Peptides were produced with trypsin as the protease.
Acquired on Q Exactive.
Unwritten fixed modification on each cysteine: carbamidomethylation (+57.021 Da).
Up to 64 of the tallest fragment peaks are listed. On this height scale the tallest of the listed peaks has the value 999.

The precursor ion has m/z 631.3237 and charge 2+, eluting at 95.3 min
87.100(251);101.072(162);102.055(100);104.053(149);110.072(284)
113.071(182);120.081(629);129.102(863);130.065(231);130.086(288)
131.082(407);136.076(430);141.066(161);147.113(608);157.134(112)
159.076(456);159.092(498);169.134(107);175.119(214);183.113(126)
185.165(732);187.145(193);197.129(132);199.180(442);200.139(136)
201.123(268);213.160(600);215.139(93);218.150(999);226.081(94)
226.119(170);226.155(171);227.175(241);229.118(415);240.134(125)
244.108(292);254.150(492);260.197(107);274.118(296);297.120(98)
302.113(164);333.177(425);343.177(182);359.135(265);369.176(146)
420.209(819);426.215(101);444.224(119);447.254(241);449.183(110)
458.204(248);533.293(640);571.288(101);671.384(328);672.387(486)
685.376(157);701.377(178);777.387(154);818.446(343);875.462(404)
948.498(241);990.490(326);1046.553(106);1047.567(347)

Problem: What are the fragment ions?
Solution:
- 218.15: y2
- 129.10: y1-H2O
- 420.21: y4
- 533.29: y5
- 147.11: y1
- 159.09: imm(W)
- 254.15: b3-H2O
- 159.08: b2
- 333.18: y3
- 131.08: a2
- 875.46: y8
- 818.45: y7
- 990.49: y9
- 130.09: y1-NH3
- 201.12: y2-NH3
- 359.14: internal DGW
- 458.20: internal DGWV
- 343.18: internal GWV
- 141.07: b2-H2O
- 369.18: b4-H2O
- 200.14: y2-H2O

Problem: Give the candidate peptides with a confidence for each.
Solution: GTLDGWVISN[Deamidated]AK [high, 99%]

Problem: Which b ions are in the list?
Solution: b2.

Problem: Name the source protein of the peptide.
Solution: Calnexin (canx, A0A8C4NQV1), residues 99 to 110.

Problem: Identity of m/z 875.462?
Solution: m/z 875.462 is due to y8, that is, the last 8 residues (GWVISNAK), charge 1+.